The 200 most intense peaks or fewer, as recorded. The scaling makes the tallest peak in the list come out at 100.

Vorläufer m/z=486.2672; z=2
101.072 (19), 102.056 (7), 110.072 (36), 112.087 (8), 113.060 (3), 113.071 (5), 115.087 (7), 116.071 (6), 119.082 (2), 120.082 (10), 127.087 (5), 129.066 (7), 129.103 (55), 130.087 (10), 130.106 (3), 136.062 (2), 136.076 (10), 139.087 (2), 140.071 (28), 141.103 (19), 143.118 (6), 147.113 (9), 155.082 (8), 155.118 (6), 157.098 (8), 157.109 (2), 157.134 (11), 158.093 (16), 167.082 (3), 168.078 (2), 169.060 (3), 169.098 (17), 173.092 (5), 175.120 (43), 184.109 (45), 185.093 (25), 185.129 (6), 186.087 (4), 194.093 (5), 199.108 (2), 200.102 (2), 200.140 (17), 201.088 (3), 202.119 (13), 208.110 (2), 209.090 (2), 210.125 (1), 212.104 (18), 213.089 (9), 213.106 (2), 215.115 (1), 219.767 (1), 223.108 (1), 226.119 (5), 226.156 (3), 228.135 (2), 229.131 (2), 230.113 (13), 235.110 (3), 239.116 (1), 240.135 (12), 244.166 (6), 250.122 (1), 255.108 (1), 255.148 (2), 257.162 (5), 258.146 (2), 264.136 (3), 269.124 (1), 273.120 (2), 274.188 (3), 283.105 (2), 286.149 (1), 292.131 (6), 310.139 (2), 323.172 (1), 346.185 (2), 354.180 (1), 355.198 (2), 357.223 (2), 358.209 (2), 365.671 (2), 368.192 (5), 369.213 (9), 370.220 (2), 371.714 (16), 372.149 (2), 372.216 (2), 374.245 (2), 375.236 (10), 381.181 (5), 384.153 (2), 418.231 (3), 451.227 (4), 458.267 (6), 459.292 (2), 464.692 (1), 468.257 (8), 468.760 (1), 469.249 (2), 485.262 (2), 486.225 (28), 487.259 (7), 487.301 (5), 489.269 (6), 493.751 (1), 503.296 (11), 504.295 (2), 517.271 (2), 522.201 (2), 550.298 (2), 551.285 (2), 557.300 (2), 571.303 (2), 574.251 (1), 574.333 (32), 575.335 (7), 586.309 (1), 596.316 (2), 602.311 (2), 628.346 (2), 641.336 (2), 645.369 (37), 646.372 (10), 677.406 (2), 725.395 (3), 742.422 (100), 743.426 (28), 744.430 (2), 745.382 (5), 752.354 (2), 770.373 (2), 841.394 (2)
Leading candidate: QTPAAQTVR [near certain, 99%]
Modified residues: none | Chemical formula: C40H70N14O14 | Calculated mass: 970.5196 Da | Precursor error: +0.3 ppm | Intensity explained: 47% | Species: Neurospora crassa | Precursor neutral mass: 970.520 Da
Explained peaks:
742.422,y7
175.120,y1
645.369,y6
574.333,y5
743.426,y7 13C
141.103,int(PA-CO)
101.072,a1
212.104,b2-H2O
169.098,int(PA)
371.714,y7 2+
158.093,y1-NH3
202.119,a2
230.113,b2
240.135,int(PAA)
503.296,y4
646.372,y6 13C
375.236,y3
213.089,b2-NH3
112.087,R-NH3 immonium
575.335,y5 13C
368.192,int(PAAQ)
257.162,y2-NH3
381.181,b4-NH3
451.227,b5-H2O
274.188,y2
725.395,y7-NH3
199.108,int(TP)
157.109,y1-H2O
744.430,y7 13C2
213.106,b2-H2O 13C
628.346,y6-NH3
557.300,y5-NH3
372.216,y7 2+ 13C
200.102,int(AQ)
310.139,b3-NH3
504.295,y4 13C
357.223,y3-H2O
358.209,y3-NH3

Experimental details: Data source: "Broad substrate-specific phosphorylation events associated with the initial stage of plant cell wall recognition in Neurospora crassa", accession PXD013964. The sample originates from Neurospora crassa. Experimental condition: strain: FGSC 2489; genotype: wild type; medium: Vogel's salts, pre-grown on 2% sucrose; treatment: D-xylose; dose: 2 mM; time: 2 minute. Proteins were subjected to digestion with trypsin. Instrument = Q Exactive.